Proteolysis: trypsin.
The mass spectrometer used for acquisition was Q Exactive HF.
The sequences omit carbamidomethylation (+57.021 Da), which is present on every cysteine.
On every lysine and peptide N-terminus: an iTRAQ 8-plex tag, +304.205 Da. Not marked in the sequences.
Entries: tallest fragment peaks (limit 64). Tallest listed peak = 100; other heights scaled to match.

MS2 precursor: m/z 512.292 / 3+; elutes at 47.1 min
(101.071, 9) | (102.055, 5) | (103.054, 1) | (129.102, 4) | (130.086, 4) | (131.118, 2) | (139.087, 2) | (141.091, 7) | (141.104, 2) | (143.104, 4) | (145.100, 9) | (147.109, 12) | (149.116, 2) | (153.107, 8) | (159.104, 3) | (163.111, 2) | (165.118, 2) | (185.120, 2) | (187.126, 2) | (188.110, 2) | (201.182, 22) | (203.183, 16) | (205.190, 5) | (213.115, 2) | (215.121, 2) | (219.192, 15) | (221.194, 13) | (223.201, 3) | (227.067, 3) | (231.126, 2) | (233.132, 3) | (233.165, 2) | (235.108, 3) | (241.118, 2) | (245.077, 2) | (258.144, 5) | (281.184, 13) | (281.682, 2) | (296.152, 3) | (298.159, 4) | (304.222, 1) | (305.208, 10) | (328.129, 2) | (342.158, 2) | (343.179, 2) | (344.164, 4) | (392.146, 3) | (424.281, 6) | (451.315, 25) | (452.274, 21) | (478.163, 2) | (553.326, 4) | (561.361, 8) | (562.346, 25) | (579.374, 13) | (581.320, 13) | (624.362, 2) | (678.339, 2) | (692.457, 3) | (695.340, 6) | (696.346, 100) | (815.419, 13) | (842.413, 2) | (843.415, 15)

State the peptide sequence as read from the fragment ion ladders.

Precursor neutral mass is 1533.854 Da (m/z 512.292, charge state 3+).

y series, read from the C-terminus, beginning at water plus a proton (19.018):
y1 451.315: +432.297 = K(+304.21)
y2 579.374: +128.059 = Q
y3 692.457: +113.083 = L/I
Last y ion to MH+: 842.40 = a gap that this step does not resolve

b series, read from the N-terminus, beginning at a proton (1.007):
b1 452.274: +451.267 = F with the terminal +304.21
b2 581.320: +129.046 = E
b3 696.346: +115.026 = D
b4 843.415: +147.069 = F
Spacing between the final b ion and MH+ minus water: 673.44 = a gap that this step does not resolve

Sequence matched: FEDFIQK (theoretical mass 1533.865 Da). The mass differences alone cannot distinguish L from I.

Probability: 99%
Fragment assignments:
y(1)	451.315
y(2)	579.374
y(3)	692.457
b(1)	452.274
b(2)	581.320
b(3)	696.346
b(4)	843.415
y(2)-H2O	561.361
y(2)-NH3	562.346
b(3)-H2O	678.339
a(1)	424.281
a(2)	553.326
a(4)	815.419
internal-ED	245.077
Q immonium	101.071
E immonium	102.055
whole tag	305.208